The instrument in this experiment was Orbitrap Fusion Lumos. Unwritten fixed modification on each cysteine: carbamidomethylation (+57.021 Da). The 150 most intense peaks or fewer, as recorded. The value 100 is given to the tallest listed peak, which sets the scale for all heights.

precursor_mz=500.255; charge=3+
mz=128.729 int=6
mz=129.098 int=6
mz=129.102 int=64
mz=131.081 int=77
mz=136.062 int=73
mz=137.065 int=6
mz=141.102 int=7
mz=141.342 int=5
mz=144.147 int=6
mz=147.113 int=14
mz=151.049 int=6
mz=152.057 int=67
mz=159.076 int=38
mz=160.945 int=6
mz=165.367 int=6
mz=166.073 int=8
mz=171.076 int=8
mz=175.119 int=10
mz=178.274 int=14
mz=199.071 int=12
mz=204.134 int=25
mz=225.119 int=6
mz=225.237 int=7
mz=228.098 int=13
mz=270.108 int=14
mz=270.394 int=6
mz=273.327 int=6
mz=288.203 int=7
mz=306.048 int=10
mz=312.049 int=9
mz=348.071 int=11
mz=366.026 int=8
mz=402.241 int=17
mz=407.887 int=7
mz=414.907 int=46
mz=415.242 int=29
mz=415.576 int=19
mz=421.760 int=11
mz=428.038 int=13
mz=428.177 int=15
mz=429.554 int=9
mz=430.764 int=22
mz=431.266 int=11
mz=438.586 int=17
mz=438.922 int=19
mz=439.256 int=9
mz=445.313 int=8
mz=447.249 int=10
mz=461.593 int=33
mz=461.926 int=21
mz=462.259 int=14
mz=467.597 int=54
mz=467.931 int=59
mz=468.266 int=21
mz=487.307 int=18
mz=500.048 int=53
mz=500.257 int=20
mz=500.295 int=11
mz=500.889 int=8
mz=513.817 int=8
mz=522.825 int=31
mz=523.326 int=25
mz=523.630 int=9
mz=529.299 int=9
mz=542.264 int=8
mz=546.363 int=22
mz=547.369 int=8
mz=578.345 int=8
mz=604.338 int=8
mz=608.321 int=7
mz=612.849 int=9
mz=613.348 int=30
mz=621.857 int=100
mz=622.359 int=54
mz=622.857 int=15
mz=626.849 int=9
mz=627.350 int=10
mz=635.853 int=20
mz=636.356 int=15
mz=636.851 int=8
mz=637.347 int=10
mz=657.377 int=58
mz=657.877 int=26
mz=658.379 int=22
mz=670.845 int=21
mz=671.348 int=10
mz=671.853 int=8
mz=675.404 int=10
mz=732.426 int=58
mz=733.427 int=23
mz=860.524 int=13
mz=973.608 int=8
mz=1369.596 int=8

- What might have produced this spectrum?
  SAS[Phospho]EAIKGETLKGK (0.99)

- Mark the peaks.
  129.10 y1-H2O
131.08 a2
147.11 y1
159.08 b2
204.13 y2
228.10 b3-H3PO4
421.76 y8-H2O++
428.18 b5-H3PO4
430.76 y8++
431.27 y8++ isotope
445.31 y4
467.60 p-H3PO4+++
467.93 p-H3PO4+++ isotope
468.27 p-H3PO4+++ 2nd isotope
487.31 y9++
500.26 p+++
513.82 y10-H2O++
522.83 y10++
523.33 y10++ isotope
546.36 y5
547.37 y5 isotope
578.35 y11-H2O++
621.86 y12-H3PO4++
622.36 y12-H3PO4++ isotope
622.86 y12-H3PO4++ 2nd isotope
670.85 y12++
671.35 y12++ isotope
671.85 y12++ 2nd isotope
675.40 y6
732.43 y7
733.43 y7 isotope
860.52 y8
973.61 y9

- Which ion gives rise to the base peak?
  The ion y12-H3PO4++ accounts for m/z 621.857: the last 12 residues (SEAIKGETLKGK), charge 2+ after loss of phosphoric acid.

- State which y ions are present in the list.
  y1, y2, y4, y5, y6, y7, y8, y9, y10 and y12.

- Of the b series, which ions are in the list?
  b2.